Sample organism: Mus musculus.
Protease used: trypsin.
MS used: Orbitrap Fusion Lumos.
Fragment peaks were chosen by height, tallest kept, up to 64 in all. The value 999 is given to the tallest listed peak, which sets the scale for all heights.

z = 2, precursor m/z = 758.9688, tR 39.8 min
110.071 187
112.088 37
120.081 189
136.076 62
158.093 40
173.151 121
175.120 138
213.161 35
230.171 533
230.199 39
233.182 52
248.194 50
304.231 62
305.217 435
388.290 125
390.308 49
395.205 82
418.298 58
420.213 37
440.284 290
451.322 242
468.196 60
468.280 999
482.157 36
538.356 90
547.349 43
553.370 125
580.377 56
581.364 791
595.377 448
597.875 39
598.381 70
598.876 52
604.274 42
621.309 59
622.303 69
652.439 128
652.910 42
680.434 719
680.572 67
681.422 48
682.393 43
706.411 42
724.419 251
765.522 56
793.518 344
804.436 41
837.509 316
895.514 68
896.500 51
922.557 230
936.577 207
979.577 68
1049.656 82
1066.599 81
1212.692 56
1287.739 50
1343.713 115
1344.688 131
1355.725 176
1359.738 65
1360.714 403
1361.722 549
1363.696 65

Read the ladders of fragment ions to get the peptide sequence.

Neutral precursor mass: 1515.923 Da, from m/z 758.9688 at charge 2+.

y ions, from the C-terminus, starting at water plus a proton (19.018):
y1 451.322: +432.304 = K(+304.21)
y2 538.356: +87.034 = S
y3 595.377: +57.021 = G
y4 724.419: +129.042 = E
y5 837.509: +113.090 = L/I
y6 936.577: +99.068 = V
y7 1049.656: +113.079 = L/I
Step from the last y ion to MH+: 467.27 = Y with the terminal +304.21

b ions: N-terminus first, starting mass one proton (1.007):
b1 468.280: +467.273 = Y with the terminal +304.21
b2 581.364: +113.084 = L/I
b3 680.434: +99.070 = V
b4 793.518: +113.084 = L/I
b5 922.557: +129.039 = E
b6 979.577: +57.020 = G
Difference between MH+ less water and the last b ion: 519.34 = a gap that could be K(+304.21) + S

Record: peptide (tmtpro)-YIVLEGSK(tmtpro), matched; mass 1515.916 Da, calculated. Caveat: nothing in these steps tells L from I.

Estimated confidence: 99%
Fragment annotation:
468.280  b1
581.364  b2
680.434  b3
595.377  y3
305.217  whole tag
793.518  b4
837.509  y5
440.284  a1
724.419  y4
451.322  y1
922.557  b5
936.577  y6
652.439  a3
553.370  a2
538.356  y2
1049.656  y7
979.577  b6
136.076  imm. Y
765.522  a4
706.411  y4-H2O
213.161  int IV